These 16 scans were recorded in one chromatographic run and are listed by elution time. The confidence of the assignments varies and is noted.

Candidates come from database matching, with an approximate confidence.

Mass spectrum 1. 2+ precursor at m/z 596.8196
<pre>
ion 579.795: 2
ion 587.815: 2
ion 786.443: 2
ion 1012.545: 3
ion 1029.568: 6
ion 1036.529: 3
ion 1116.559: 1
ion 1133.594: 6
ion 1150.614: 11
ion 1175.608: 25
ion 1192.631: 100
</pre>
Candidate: RPYGRRPQY
Conf.: very likely
Modifications: none; Elemental formula: C53H81N19O13; Protein's organism: Homo sapiens
Matched peaks:
<pre>
ion 579.795: 2 = none
ion 587.815: 2 = precursor-H2O^2+
ion 786.443: 2 = b6
ion 1012.545: 3 = none
ion 1029.568: 6 = none
ion 1036.529: 3 = y8
ion 1116.559: 1 = none
ion 1133.594: 6 = none
ion 1150.614: 11 = none
ion 1175.608: 25 = none
ion 1192.631: 100 = precursor
</pre>

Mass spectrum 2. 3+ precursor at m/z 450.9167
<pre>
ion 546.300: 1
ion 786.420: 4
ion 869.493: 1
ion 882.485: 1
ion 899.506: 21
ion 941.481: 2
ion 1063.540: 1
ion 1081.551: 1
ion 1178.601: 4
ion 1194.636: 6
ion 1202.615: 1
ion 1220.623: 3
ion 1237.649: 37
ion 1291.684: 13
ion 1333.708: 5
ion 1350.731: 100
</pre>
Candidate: RPRPPGGSGGGSRL
Conf.: very likely
Modifications: none; Elemental formula: C55H95N23O17; Protein's organism: Homo sapiens
Matched peaks:
<pre>
ion 546.300: 1 = y6
ion 786.420: 4 = none
ion 869.493: 1 = none
ion 882.485: 1 = none
ion 899.506: 21 = none
ion 941.481: 2 = y11
ion 1063.540: 1 = b12
ion 1081.551: 1 = none
ion 1178.601: 4 = none
ion 1194.636: 6 = y13
ion 1202.615: 1 = b13-NH3
ion 1220.623: 3 = none
ion 1237.649: 37 = none
ion 1291.684: 13 = none
ion 1333.708: 5 = none
ion 1350.731: 100 = precursor
</pre>

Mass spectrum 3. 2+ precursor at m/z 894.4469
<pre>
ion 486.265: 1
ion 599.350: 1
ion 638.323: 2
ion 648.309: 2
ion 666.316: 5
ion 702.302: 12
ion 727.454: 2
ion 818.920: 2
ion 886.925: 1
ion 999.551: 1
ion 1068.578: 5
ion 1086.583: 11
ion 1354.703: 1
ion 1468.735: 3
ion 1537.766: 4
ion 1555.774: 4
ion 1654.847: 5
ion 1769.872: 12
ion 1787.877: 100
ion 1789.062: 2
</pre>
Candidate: LTDRIKANSSPGNNSVD
Conf.: near certain
Modifications: none; Elemental formula: C72H122N24O29; Protein's organism: Homo sapiens
Matched peaks:
<pre>
ion 486.265: 1 = b4
ion 599.350: 1 = b5
ion 638.323: 2 = none
ion 648.309: 2 = none
ion 666.316: 5 = none
ion 702.302: 12 = y7
ion 727.454: 2 = none
ion 818.920: 2 = b16-H2O^2+
ion 886.925: 1 = none
ion 999.551: 1 = b9
ion 1068.578: 5 = b10-H2O
ion 1086.583: 11 = b10
ion 1354.703: 1 = b13
ion 1468.735: 3 = b14
ion 1537.766: 4 = b15-H2O
ion 1555.774: 4 = b15
ion 1654.847: 5 = b16
ion 1769.872: 12 = none
ion 1787.877: 100 = precursor
ion 1789.062: 2 = none
</pre>

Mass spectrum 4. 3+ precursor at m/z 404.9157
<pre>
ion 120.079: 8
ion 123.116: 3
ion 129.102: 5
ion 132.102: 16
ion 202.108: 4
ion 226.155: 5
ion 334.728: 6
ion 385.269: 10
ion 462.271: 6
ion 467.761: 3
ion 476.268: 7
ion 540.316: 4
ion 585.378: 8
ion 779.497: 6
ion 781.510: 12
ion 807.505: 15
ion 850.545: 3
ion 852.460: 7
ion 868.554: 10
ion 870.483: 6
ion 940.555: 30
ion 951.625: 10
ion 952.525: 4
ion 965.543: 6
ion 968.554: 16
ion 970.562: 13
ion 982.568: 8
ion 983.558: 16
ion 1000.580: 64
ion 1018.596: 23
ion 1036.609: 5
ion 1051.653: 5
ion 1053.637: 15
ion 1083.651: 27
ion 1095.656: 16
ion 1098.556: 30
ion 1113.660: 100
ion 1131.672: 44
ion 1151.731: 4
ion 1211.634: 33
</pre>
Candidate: KPSLNKSNVLL
Conf.: very likely
Modifications: none; Elemental formula: C54H97N15O16; Protein's organism: Homo sapiens
Matched peaks:
<pre>
ion 120.079: 8 = none
ion 123.116: 3 = none
ion 129.102: 5 = none
ion 132.102: 16 = y1
ion 202.108: 4 = none
ion 226.155: 5 = b2
ion 334.728: 6 = none
ion 385.269: 10 = none
ion 462.271: 6 = none
ion 467.761: 3 = none
ion 476.268: 7 = b9-NH3^2+
ion 540.316: 4 = b5
ion 585.378: 8 = none
ion 779.497: 6 = none
ion 781.510: 12 = none
ion 807.505: 15 = none
ion 850.545: 3 = none
ion 852.460: 7 = b8-NH3
ion 868.554: 10 = none
ion 870.483: 6 = none
ion 940.555: 30 = a9
ion 951.625: 10 = none
ion 952.525: 4 = none
ion 965.543: 6 = none
ion 968.554: 16 = b9
ion 970.562: 13 = y9-NH3
ion 982.568: 8 = none
ion 983.558: 16 = none
ion 1000.580: 64 = none
ion 1018.596: 23 = none
ion 1036.609: 5 = none
ion 1051.653: 5 = none
ion 1053.637: 15 = none
ion 1083.651: 27 = none
ion 1095.656: 16 = none
ion 1098.556: 30 = none
ion 1113.660: 100 = none
ion 1131.672: 44 = none
ion 1151.731: 4 = none
ion 1211.634: 33 = none
</pre>

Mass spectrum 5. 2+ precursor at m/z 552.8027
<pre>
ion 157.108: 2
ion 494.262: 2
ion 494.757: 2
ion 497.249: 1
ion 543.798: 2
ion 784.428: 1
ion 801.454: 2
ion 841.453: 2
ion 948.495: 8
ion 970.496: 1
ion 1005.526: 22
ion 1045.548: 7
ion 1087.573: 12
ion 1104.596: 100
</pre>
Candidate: RPIMFRGEV
Conf.: very likely
Modifications: none; Elemental formula: C49H81N15O12S; Protein's organism: Homo sapiens
Matched peaks:
<pre>
ion 157.108: 2 = none
ion 494.262: 2 = b8^2+
ion 494.757: 2 = none
ion 497.249: 1 = none
ion 543.798: 2 = precursor-H2O^2+
ion 784.428: 1 = b6-NH3
ion 801.454: 2 = b6
ion 841.453: 2 = b7-NH3
ion 948.495: 8 = y8
ion 970.496: 1 = b8-NH3
ion 1005.526: 22 = none
ion 1045.548: 7 = none
ion 1087.573: 12 = none
ion 1104.596: 100 = precursor
</pre>

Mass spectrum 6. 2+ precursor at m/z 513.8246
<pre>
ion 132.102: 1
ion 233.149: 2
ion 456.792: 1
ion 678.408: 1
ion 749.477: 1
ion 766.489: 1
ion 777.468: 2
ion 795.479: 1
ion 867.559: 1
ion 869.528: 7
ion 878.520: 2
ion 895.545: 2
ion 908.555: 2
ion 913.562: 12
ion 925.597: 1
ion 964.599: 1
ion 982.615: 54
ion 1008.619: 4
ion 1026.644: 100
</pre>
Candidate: TPRLRAVTL
Conf.: very likely
Modifications: none; Elemental formula: C45H83N15O12; Protein's organism: Homo sapiens
Matched peaks:
<pre>
ion 132.102: 1 = y1
ion 233.149: 2 = y2
ion 456.792: 1 = none
ion 678.408: 1 = b6-NH3
ion 749.477: 1 = none
ion 766.489: 1 = none
ion 777.468: 2 = b7-NH3
ion 795.479: 1 = none
ion 867.559: 1 = none
ion 869.528: 7 = none
ion 878.520: 2 = b8-NH3
ion 895.545: 2 = b8
ion 908.555: 2 = y8-NH3
ion 913.562: 12 = none
ion 925.597: 1 = y8
ion 964.599: 1 = none
ion 982.615: 54 = none
ion 1008.619: 4 = none
ion 1026.644: 100 = precursor
</pre>

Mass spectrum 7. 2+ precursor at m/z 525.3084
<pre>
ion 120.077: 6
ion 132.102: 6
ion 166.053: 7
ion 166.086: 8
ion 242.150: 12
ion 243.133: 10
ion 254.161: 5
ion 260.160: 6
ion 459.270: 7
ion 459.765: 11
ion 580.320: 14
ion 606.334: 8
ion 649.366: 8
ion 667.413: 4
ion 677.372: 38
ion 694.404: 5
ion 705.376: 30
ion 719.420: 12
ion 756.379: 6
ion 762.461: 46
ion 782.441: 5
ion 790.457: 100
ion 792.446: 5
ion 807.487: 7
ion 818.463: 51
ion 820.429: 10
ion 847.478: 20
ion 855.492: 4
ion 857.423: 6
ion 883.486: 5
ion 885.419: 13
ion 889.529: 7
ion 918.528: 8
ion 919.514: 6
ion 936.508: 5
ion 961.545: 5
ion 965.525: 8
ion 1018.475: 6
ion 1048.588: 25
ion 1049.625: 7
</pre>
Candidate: APARSPPLQL
Conf.: very likely
Modifications: none; Elemental formula: C47H80N14O13; Protein's organism: Homo sapiens
Matched peaks:
<pre>
ion 120.077: 6 = none
ion 132.102: 6 = y1
ion 166.053: 7 = none
ion 166.086: 8 = none
ion 242.150: 12 = y2-H2O
ion 243.133: 10 = y2-NH3
ion 254.161: 5 = none
ion 260.160: 6 = y2
ion 459.270: 7 = none
ion 459.765: 11 = b9^2+
ion 580.320: 14 = b6
ion 606.334: 8 = internal PARSPP
ion 649.366: 8 = none
ion 667.413: 4 = none
ion 677.372: 38 = b7
ion 694.404: 5 = none
ion 705.376: 30 = none
ion 719.420: 12 = none
ion 756.379: 6 = none
ion 762.461: 46 = a8
ion 782.441: 5 = none
ion 790.457: 100 = b8
ion 792.446: 5 = none
ion 807.487: 7 = none
ion 818.463: 51 = none
ion 820.429: 10 = none
ion 847.478: 20 = none
ion 855.492: 4 = none
ion 857.423: 6 = none
ion 883.486: 5 = none
ion 885.419: 13 = none
ion 889.529: 7 = none
ion 918.528: 8 = none
ion 919.514: 6 = none
ion 936.508: 5 = none
ion 961.545: 5 = y9-NH3
ion 965.525: 8 = none
ion 1018.475: 6 = none
ion 1048.588: 25 = none
ion 1049.625: 7 = none
</pre>

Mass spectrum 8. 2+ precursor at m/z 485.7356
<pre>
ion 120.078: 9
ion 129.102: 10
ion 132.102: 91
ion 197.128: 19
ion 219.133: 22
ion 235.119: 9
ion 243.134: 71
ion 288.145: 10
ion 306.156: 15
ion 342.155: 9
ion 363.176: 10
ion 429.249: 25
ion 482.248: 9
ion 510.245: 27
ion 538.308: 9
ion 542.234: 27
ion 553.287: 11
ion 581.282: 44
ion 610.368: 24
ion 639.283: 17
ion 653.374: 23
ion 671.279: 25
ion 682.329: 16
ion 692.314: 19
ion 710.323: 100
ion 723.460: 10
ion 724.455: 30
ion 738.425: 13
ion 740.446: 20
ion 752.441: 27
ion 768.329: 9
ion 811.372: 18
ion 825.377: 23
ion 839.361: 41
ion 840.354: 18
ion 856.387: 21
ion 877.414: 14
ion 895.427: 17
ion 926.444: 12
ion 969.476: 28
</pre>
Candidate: APHGFAEEL
Conf.: near certain
Modifications: none; Elemental formula: C44H63N11O14; Protein's organism: Homo sapiens
Matched peaks:
<pre>
ion 120.078: 9 = F immonium
ion 129.102: 10 = none
ion 132.102: 91 = y1
ion 197.128: 19 = none
ion 219.133: 22 = none
ion 235.119: 9 = internal PH
ion 243.134: 71 = y2-H2O
ion 288.145: 10 = b3-H2O
ion 306.156: 15 = b3
ion 342.155: 9 = internal HGF
ion 363.176: 10 = b4
ion 429.249: 25 = none
ion 482.248: 9 = a5
ion 510.245: 27 = b5
ion 538.308: 9 = none
ion 542.234: 27 = none
ion 553.287: 11 = a6
ion 581.282: 44 = b6
ion 610.368: 24 = none
ion 639.283: 17 = internal PHGFAE
ion 653.374: 23 = none
ion 671.279: 25 = none
ion 682.329: 16 = a7
ion 692.314: 19 = b7-H2O
ion 710.323: 100 = b7
ion 723.460: 10 = none
ion 724.455: 30 = none
ion 738.425: 13 = none
ion 740.446: 20 = none
ion 752.441: 27 = none
ion 768.329: 9 = none
ion 811.372: 18 = a8
ion 825.377: 23 = none
ion 839.361: 41 = b8
ion 840.354: 18 = none
ion 856.387: 21 = none
ion 877.414: 14 = none
ion 895.427: 17 = none
ion 926.444: 12 = none
ion 969.476: 28 = none
</pre>

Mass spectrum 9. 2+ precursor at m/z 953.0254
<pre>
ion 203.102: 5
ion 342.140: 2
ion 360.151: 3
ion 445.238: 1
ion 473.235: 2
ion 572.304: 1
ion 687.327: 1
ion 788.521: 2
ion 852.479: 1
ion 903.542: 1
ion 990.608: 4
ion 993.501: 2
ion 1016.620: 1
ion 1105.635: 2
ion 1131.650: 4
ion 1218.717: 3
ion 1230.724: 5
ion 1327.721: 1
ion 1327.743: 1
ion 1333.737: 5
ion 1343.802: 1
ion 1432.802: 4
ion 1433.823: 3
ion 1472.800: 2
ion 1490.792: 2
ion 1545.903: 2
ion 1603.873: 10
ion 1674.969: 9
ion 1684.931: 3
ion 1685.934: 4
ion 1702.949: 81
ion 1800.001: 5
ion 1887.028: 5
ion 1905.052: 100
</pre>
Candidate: SGSQIVDIDKRKYLVPS
Conf.: near certain
Modifications: none; Elemental formula: C84H141N23O27; Protein's organism: Homo sapiens
Matched peaks:
<pre>
ion 203.102: 5 = y2
ion 342.140: 2 = b4-H2O
ion 360.151: 3 = b4
ion 445.238: 1 = a5
ion 473.235: 2 = b5
ion 572.304: 1 = b6
ion 687.327: 1 = b7
ion 788.521: 2 = none
ion 852.479: 1 = none
ion 903.542: 1 = none
ion 990.608: 4 = y8
ion 993.501: 2 = none
ion 1016.620: 1 = none
ion 1105.635: 2 = y9
ion 1131.650: 4 = none
ion 1218.717: 3 = y10
ion 1230.724: 5 = none
ion 1327.721: 1 = none
ion 1327.743: 1 = none
ion 1333.737: 5 = y11
ion 1343.802: 1 = none
ion 1432.802: 4 = y12
ion 1433.823: 3 = none
ion 1472.800: 2 = none
ion 1490.792: 2 = b13
ion 1545.903: 2 = y13
ion 1603.873: 10 = b14
ion 1674.969: 9 = none
ion 1684.931: 3 = b15-H2O
ion 1685.934: 4 = b15-NH3
ion 1702.949: 81 = b15
ion 1800.001: 5 = b16
ion 1887.028: 5 = none
ion 1905.052: 100 = precursor
</pre>

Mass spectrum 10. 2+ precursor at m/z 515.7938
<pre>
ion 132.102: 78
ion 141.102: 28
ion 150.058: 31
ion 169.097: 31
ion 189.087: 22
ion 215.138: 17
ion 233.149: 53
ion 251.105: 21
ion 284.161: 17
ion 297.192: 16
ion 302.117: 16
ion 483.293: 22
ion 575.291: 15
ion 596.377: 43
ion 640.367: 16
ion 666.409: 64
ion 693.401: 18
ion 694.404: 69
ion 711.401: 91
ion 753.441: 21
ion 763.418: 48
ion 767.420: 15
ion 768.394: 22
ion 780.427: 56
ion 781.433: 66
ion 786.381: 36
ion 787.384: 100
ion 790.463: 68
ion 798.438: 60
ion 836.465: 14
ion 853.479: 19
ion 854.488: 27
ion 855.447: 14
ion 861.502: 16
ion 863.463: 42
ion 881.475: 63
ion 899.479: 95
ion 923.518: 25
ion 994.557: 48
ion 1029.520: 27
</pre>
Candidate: APKSVLDSTL
Conf.: near certain
Modifications: none; Elemental formula: C45H79N11O16; Protein's organism: Homo sapiens
Matched peaks:
<pre>
ion 132.102: 78 = y1
ion 141.102: 28 = a2
ion 150.058: 31 = none
ion 169.097: 31 = b2
ion 189.087: 22 = internal ST
ion 215.138: 17 = y2-H2O
ion 233.149: 53 = y2
ion 251.105: 21 = none
ion 284.161: 17 = none
ion 297.192: 16 = b3
ion 302.117: 16 = none
ion 483.293: 22 = b5
ion 575.291: 15 = none
ion 596.377: 43 = b6
ion 640.367: 16 = internal PKSVLD
ion 666.409: 64 = none
ion 693.401: 18 = none
ion 694.404: 69 = none
ion 711.401: 91 = b7
ion 753.441: 21 = none
ion 763.418: 48 = none
ion 767.420: 15 = none
ion 768.394: 22 = none
ion 780.427: 56 = b8-H2O
ion 781.433: 66 = none
ion 786.381: 36 = none
ion 787.384: 100 = none
ion 790.463: 68 = none
ion 798.438: 60 = b8
ion 836.465: 14 = none
ion 853.479: 19 = none
ion 854.488: 27 = none
ion 855.447: 14 = none
ion 861.502: 16 = none
ion 863.463: 42 = none
ion 881.475: 63 = b9-H2O
ion 899.479: 95 = b9
ion 923.518: 25 = none
ion 994.557: 48 = none
ion 1029.520: 27 = none
</pre>

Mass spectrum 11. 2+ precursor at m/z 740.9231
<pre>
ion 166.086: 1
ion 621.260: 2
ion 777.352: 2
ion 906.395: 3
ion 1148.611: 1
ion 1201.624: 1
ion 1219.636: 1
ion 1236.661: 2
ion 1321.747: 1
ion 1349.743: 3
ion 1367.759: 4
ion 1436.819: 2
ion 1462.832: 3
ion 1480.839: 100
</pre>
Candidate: APRGRAAPWTTALL
Conf.: toss-up
Matched peaks:
<pre>
ion 166.086: 1 = none
ion 621.260: 2 = none
ion 777.352: 2 = none
ion 906.395: 3 = none
ion 1148.611: 1 = b11-NH3
ion 1201.624: 1 = none
ion 1219.636: 1 = b12-NH3
ion 1236.661: 2 = b12
ion 1321.747: 1 = a13
ion 1349.743: 3 = b13
ion 1367.759: 4 = none
ion 1436.819: 2 = none
ion 1462.832: 3 = none
ion 1480.839: 100 = precursor
</pre>

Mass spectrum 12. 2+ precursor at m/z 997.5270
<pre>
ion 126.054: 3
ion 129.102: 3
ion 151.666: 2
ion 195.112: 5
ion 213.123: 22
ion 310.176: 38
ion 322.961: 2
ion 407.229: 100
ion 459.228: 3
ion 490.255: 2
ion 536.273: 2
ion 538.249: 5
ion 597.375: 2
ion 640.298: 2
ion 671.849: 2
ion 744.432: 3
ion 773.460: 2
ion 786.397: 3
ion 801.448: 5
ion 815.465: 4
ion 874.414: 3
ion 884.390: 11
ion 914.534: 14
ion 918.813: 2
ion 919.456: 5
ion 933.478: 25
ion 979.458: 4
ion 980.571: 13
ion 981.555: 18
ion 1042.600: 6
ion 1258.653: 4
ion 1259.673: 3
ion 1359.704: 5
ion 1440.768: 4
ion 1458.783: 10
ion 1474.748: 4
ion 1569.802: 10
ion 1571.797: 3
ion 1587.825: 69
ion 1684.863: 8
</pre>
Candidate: IPYKIEAVQSETVEPPPP
Conf.: near certain
Modifications: none; Elemental formula: C92H144N20O29; Protein's organism: Homo sapiens
Matched peaks:
<pre>
ion 126.054: 3 = none
ion 129.102: 3 = none
ion 151.666: 2 = none
ion 195.112: 5 = y2-H2O
ion 213.123: 22 = y2
ion 310.176: 38 = y3
ion 322.961: 2 = none
ion 407.229: 100 = y4
ion 459.228: 3 = none
ion 490.255: 2 = none
ion 536.273: 2 = y5
ion 538.249: 5 = none
ion 597.375: 2 = b5-H2O
ion 640.298: 2 = none
ion 671.849: 2 = b12-NH3^2+
ion 744.432: 3 = b6
ion 773.460: 2 = none
ion 786.397: 3 = none
ion 801.448: 5 = none
ion 815.465: 4 = b7
ion 874.414: 3 = none
ion 884.390: 11 = none
ion 914.534: 14 = b8
ion 918.813: 2 = none
ion 919.456: 5 = none
ion 933.478: 25 = none
ion 979.458: 4 = none
ion 980.571: 13 = none
ion 981.555: 18 = none
ion 1042.600: 6 = b9
ion 1258.653: 4 = none
ion 1259.673: 3 = none
ion 1359.704: 5 = b12
ion 1440.768: 4 = b13-H2O
ion 1458.783: 10 = b13
ion 1474.748: 4 = y14-H2O
ion 1569.802: 10 = b14-H2O
ion 1571.797: 3 = none
ion 1587.825: 69 = b14
ion 1684.863: 8 = none
</pre>

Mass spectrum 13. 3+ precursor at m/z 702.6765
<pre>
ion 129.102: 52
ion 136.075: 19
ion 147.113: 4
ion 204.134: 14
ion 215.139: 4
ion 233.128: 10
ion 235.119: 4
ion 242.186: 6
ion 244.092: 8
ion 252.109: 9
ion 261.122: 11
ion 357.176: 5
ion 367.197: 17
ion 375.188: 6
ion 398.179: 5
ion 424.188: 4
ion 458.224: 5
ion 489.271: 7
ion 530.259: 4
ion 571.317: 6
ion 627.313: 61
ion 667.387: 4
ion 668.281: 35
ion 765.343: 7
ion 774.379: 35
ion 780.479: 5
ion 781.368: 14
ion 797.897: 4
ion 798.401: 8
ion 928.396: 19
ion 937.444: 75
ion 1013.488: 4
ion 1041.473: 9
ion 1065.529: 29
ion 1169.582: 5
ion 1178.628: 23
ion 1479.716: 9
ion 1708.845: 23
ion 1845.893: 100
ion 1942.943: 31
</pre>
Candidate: YPHNGMIDLKYFPYYGK
Conf.: near certain
Modifications: none; Elemental formula: C102H140N22O25S; Protein's organism: Homo sapiens
Matched peaks:
<pre>
ion 129.102: 52 = y1-H2O
ion 136.075: 19 = Y immonium
ion 147.113: 4 = y1
ion 204.134: 14 = y2
ion 215.139: 4 = none
ion 233.128: 10 = a2
ion 235.119: 4 = internal PH
ion 242.186: 6 = internal LK
ion 244.092: 8 = none
ion 252.109: 9 = internal HN
ion 261.122: 11 = b2
ion 357.176: 5 = none
ion 367.197: 17 = y3
ion 375.188: 6 = none
ion 398.179: 5 = b3
ion 424.188: 4 = internal PYY
ion 458.224: 5 = none
ion 489.271: 7 = none
ion 530.259: 4 = y4
ion 571.317: 6 = none
ion 627.313: 61 = y5
ion 667.387: 4 = none
ion 668.281: 35 = none
ion 765.343: 7 = none
ion 774.379: 35 = y6
ion 780.479: 5 = none
ion 781.368: 14 = none
ion 797.897: 4 = y13^2+
ion 798.401: 8 = none
ion 928.396: 19 = b8
ion 937.444: 75 = y7
ion 1013.488: 4 = a9
ion 1041.473: 9 = b9
ion 1065.529: 29 = y8
ion 1169.582: 5 = b10
ion 1178.628: 23 = y9
ion 1479.716: 9 = b12
ion 1708.845: 23 = y14
ion 1845.893: 100 = y15
ion 1942.943: 31 = y16
</pre>

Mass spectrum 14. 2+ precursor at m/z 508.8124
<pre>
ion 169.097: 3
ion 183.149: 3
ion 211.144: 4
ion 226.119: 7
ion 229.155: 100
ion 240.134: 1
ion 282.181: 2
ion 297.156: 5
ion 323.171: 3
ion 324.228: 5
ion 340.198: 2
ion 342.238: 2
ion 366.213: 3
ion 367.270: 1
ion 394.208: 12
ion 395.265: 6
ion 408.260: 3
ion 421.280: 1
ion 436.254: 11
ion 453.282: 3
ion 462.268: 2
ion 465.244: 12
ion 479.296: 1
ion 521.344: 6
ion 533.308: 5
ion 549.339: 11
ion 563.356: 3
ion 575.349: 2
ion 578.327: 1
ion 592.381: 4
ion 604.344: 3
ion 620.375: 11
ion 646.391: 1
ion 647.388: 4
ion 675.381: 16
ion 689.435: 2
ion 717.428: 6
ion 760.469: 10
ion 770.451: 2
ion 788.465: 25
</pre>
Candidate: PLALPGAPAPL
Conf.: toss-up
Also possible: APAPGAPLLPL (long shot)
More than one peptide fits the precursor and some of the fragments.
Matched peaks (best match):
<pre>
ion 169.097: 3 = internal AP
ion 183.149: 3 = a2
ion 211.144: 4 = b2
ion 226.119: 7 = internal PGA
ion 229.155: 100 = y2
ion 240.134: 1 = internal APA
ion 282.181: 2 = b3
ion 297.156: 5 = internal GAPA
ion 323.171: 3 = internal PGAP
ion 324.228: 5 = none
ion 340.198: 2 = none
ion 342.238: 2 = none
ion 366.213: 3 = none
ion 367.270: 1 = a4
ion 394.208: 12 = internal PGAPA
ion 395.265: 6 = b4
ion 408.260: 3 = none
ion 421.280: 1 = none
ion 436.254: 11 = none
ion 453.282: 3 = none
ion 462.268: 2 = none
ion 465.244: 12 = none
ion 479.296: 1 = none
ion 521.344: 6 = a6
ion 533.308: 5 = none
ion 549.339: 11 = b6
ion 563.356: 3 = none
ion 575.349: 2 = none
ion 578.327: 1 = none
ion 592.381: 4 = a7
ion 604.344: 3 = none
ion 620.375: 11 = b7
ion 646.391: 1 = none
ion 647.388: 4 = none
ion 675.381: 16 = none
ion 689.435: 2 = a8
ion 717.428: 6 = b8
ion 760.469: 10 = a9
ion 770.451: 2 = b9-H2O
ion 788.465: 25 = b9
</pre>

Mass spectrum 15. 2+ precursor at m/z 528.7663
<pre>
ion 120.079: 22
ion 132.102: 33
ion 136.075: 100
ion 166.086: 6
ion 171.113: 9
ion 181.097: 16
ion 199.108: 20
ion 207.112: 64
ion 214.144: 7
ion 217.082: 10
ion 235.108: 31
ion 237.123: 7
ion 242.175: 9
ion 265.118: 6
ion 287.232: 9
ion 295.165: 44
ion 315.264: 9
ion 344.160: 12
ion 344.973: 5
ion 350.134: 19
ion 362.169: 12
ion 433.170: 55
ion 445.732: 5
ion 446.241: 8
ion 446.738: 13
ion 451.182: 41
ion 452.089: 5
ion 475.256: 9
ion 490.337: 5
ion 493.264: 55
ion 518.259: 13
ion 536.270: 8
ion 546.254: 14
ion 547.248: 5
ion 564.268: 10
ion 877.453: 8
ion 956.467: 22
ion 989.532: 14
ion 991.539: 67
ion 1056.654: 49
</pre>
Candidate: SFDTIPTYL
Conf.: near certain
Modifications: none; Elemental formula: C50H73N9O16; Protein's organism: Homo sapiens
Matched peaks:
<pre>
ion 120.079: 22 = F immonium
ion 132.102: 33 = y1
ion 136.075: 100 = Y immonium
ion 166.086: 6 = none
ion 171.113: 9 = internal PT-CO
ion 181.097: 16 = internal PT-H2O
ion 199.108: 20 = internal PT
ion 207.112: 64 = a2
ion 214.144: 7 = none
ion 217.082: 10 = internal DT
ion 235.108: 31 = b2
ion 237.123: 7 = internal TY-CO
ion 242.175: 9 = none
ion 265.118: 6 = internal TY
ion 287.232: 9 = none
ion 295.165: 44 = y2
ion 315.264: 9 = none
ion 344.160: 12 = internal PTY-H2O
ion 344.973: 5 = none
ion 350.134: 19 = b3
ion 362.169: 12 = internal PTY
ion 433.170: 55 = b4-H2O
ion 445.732: 5 = none
ion 446.241: 8 = none
ion 446.738: 13 = none
ion 451.182: 41 = b4
ion 452.089: 5 = none
ion 475.256: 9 = y4-H2O
ion 490.337: 5 = none
ion 493.264: 55 = y4
ion 518.259: 13 = none
ion 536.270: 8 = a5
ion 546.254: 14 = b5-H2O
ion 547.248: 5 = none
ion 564.268: 10 = b5
ion 877.453: 8 = none
ion 956.467: 22 = none
ion 989.532: 14 = none
ion 991.539: 67 = none
ion 1056.654: 49 = none
</pre>

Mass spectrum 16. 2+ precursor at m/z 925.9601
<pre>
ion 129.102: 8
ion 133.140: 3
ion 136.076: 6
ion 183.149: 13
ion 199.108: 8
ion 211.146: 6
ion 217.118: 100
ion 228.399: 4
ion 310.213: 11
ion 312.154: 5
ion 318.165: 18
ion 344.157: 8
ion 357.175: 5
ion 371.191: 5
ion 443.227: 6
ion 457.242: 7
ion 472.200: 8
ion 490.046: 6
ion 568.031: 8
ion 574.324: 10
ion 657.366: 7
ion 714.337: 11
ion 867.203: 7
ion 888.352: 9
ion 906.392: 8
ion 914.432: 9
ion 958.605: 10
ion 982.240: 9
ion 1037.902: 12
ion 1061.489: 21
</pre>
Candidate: LQDDIESLM[Oxidation]PIVYTPT
Conf.: very likely
Modifications: oxidation on M9; Elemental formula: C82H131N17O29S; Protein's organism: Homo sapiens
Matched peaks:
<pre>
ion 129.102: 8 = none
ion 133.140: 3 = none
ion 136.076: 6 = Y immonium
ion 183.149: 13 = internal PI-CO
ion 199.108: 8 = y2-H2O
ion 211.146: 6 = internal PI
ion 217.118: 100 = y2
ion 228.399: 4 = none
ion 310.213: 11 = internal PIV
ion 312.154: 5 = none
ion 318.165: 18 = y3
ion 344.157: 8 = none
ion 357.175: 5 = b3
ion 371.191: 5 = none
ion 443.227: 6 = none
ion 457.242: 7 = none
ion 472.200: 8 = b4
ion 490.046: 6 = none
ion 568.031: 8 = none
ion 574.324: 10 = internal PIVYT
ion 657.366: 7 = none
ion 714.337: 11 = b6
ion 867.203: 7 = none
ion 888.352: 9 = none
ion 906.392: 8 = none
ion 914.432: 9 = b8
ion 958.605: 10 = none
ion 982.240: 9 = none
ion 1037.902: 12 = none
ion 1061.489: 21 = b9
</pre>

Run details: Sample: Homo sapiens. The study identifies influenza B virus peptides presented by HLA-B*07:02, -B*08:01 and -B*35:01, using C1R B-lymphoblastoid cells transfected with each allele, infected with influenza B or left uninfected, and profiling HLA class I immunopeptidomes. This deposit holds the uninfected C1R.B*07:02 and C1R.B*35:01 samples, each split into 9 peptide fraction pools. Experimental condition: strain: C1R.B*07:02; material: B-lymphoblastoid cells; genotype: transfected with HLA-B*07:02; treatment: uninfected; extract: HLA class I peptides immunopurified with W6/32 antibody; fraction: pool 7. Sample preparation did not include digestion with a protease. MS instrument: Q Exactive.